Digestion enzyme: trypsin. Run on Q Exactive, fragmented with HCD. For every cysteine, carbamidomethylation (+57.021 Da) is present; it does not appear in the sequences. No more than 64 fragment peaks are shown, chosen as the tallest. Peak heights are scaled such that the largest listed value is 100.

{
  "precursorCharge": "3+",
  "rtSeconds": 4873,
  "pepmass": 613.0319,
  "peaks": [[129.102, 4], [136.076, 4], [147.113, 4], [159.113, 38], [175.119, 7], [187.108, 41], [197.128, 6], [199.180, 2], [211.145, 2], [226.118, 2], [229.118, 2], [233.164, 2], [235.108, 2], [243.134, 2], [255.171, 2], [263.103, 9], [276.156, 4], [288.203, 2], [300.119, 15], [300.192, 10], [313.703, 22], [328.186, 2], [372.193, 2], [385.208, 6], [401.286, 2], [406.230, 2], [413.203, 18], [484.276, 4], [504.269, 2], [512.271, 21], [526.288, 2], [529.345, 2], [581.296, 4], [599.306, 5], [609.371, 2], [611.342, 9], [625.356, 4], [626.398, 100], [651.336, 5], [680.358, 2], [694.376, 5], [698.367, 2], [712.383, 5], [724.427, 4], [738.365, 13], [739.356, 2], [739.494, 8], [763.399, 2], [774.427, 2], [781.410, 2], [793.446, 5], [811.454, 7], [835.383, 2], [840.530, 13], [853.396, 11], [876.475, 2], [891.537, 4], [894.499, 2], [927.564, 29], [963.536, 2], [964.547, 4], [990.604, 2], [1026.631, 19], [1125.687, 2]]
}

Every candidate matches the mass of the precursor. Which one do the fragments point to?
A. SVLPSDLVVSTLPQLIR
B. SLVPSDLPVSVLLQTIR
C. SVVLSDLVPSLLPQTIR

Select A (SVLPSDLVVSTLPQLIR). b and y ions matched: 15 for A, 7 for B and 5 for C.

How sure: 99%
Fragment matches: 175.119 [y1], 288.203 [y2], 401.286 [y3], 529.345 [y4], 626.398 [y5], 313.703 [y5^2], 840.530 [y7], 927.564 [y8], 1026.631 [y9], 187.108 [b2], 300.192 [b3], 484.276 [b5], 599.306 [b6], 712.383 [b7], 811.454 [b8], 609.371 [y5-17], 581.296 [b6-18], 694.376 [b7-18], 793.446 [b8-18], 159.113 [a2], 211.145 [internal-LP], 226.118 [internal-PQ], 229.118 [internal-DL], 300.119 [internal-PSD], 328.186 [internal-DLV], 413.203 [internal-LPSD], 512.271 [internal-PSDLV], 611.342 [internal-PSDLVV]